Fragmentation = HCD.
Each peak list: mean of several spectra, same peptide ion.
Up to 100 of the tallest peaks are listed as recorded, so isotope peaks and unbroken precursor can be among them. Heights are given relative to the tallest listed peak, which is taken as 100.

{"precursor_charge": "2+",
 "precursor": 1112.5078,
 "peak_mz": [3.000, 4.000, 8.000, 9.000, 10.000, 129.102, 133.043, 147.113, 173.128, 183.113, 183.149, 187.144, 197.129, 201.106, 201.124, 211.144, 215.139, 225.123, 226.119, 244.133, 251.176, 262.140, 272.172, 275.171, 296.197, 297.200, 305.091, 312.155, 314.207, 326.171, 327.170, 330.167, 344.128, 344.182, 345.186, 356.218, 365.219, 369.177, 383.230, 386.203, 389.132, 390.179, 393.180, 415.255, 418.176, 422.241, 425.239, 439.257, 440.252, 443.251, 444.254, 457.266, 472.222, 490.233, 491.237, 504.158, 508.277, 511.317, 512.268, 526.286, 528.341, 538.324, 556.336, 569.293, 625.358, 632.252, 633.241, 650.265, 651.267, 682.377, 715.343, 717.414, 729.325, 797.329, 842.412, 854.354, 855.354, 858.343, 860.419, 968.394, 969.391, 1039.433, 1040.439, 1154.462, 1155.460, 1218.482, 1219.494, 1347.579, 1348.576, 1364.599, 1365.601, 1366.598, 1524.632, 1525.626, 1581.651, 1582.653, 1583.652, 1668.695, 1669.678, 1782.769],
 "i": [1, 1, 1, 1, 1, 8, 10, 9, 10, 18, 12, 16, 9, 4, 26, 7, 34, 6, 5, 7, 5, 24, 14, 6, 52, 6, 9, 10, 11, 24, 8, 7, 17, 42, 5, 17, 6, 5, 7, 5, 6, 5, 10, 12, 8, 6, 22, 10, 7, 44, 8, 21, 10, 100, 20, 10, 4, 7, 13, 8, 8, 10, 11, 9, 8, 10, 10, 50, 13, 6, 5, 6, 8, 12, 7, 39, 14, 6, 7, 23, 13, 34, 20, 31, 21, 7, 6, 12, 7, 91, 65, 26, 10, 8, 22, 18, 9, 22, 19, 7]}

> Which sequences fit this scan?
{"VTLELSGC(cam)PIDANGFC(cam)PMDK": "99%"}

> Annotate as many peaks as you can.
m/z 147.113: y1
m/z 262.140: y2
m/z 393.180: y3
m/z 490.233: y4
m/z 650.265: y5
m/z 797.329: y6
m/z 854.354: y7
m/z 968.394: y8
m/z 1039.433: y9
m/z 1154.462: y10
m/z 1364.599: y12
m/z 1524.632: y13
m/z 1581.651: y14
m/z 1668.695: y15
m/z 201.124: b2
m/z 314.207: b3
m/z 443.251: b4
m/z 556.336: b5
m/z 860.419: b8
m/z 129.102: y1-H2O
m/z 244.133: y2-H2O
m/z 472.222: y4-H2O
m/z 632.252: y5-H2O
m/z 633.241: y5-NH3
m/z 1347.579: y12-NH3
m/z 183.113: b2-H2O
m/z 296.197: b3-H2O
m/z 425.239: b4-H2O
m/z 538.324: b5-H2O
m/z 625.358: b6-H2O
m/z 682.377: b7-H2O
m/z 842.412: b8-H2O
m/z 173.128: a2
m/z 415.255: a4
m/z 528.341: a5
m/z 183.149: int(PI-CO)
m/z 187.144: int(TL-CO)
m/z 197.129: int(TL-H2O)
m/z 211.144: int(PI)
m/z 215.139: int(TL)
m/z 305.091: int(SGC(cam))
m/z 312.155: int(ELS-H2O)
m/z 326.171: int(PID)
m/z 330.167: int(ELS)
m/z 344.128: int(PMD)
m/z 344.182: int(TLE)
m/z 356.218: int(LEL)
m/z 389.132: int(C(cam)PM)
m/z 390.179: int(ANGF)
m/z 418.176: int(LSGC(cam))
m/z 457.266: int(TLEL)
m/z 504.158: int(C(cam)PMD)
m/z 133.043: immonium C(cam)
m/z 297.200: b3-H2O isotope
m/z 327.170: int(PID) isotope
m/z 345.186: int(TLE) isotope
m/z 444.254: b4 isotope
m/z 491.237: y4 isotope
m/z 651.267: y5 isotope
m/z 855.354: y7 isotope
m/z 969.391: y8 isotope
m/z 1040.439: y9 isotope
m/z 1155.460: y10 isotope
m/z 1348.576: y12-NH3 isotope
m/z 1365.601: y12 isotope
m/z 1366.598: y12 2nd isotope
m/z 1525.626: y13 isotope
m/z 1582.653: y14 isotope
m/z 1583.652: y14 2nd isotope
m/z 1669.678: y15 isotope